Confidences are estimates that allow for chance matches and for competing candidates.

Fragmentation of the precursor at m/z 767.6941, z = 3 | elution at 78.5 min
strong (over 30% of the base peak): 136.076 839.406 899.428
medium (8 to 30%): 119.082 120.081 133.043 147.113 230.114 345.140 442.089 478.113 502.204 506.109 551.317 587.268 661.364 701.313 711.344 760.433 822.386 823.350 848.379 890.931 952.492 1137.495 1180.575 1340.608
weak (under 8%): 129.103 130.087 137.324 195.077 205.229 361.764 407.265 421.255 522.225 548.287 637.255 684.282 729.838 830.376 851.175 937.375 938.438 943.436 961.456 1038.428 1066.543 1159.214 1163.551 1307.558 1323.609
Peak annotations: 120.081 = imm. F, 129.103 = y1-H2O, 130.087 = y1-NH3, 133.043 = imm. C(cam), 147.113 = y1, 230.114 = b2, 345.140 = b3, 407.265 = y3, 502.204 = int(LC(+57.02)NN), 551.317 = y5, 587.268 = b5, 684.282 = b6-NH3, 701.313 = b6, 711.344 = y6, 822.386 = y7-NH3, 830.376 = b7-H2O, 839.406 = y7, 848.379 = b7, 952.492 = y8, 961.456 = b8, 1066.543 = y9, 1163.551 = y10-NH3, 1180.575 = y10, 1340.608 = y11
Proposed sequence: TQDLENFLC(+57.02)NNLQC(+57.02)GSFLK [high]
PTMs: carbamidomethylation on C9 and carbamidomethylation on C14 | Formula: C98H153N27O33S2 | Theoretical neutral mass: 2300.0566 Da | Explained intensity: 46% | Backbone bonds with an ion: 14 of 18 | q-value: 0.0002 | Protein: T-cell surface glycoprotein CD5 (CD5, P06127) | Residues: 193-211 | Observed mass: 2300.060 Da | Order not fixed by the main ion series: T1-Q2, L4-E5, G15-S16, F17-L18

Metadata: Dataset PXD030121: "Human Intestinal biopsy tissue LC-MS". The sample is from Homo sapiens. Experimental condition: material: colon biopsy tissue; clinical group: severe ulcerative colitis; treatment: none (no infliximab history). The digesting enzyme was trypsin. Run on Orbitrap Exploris 480, fragmented with HCD.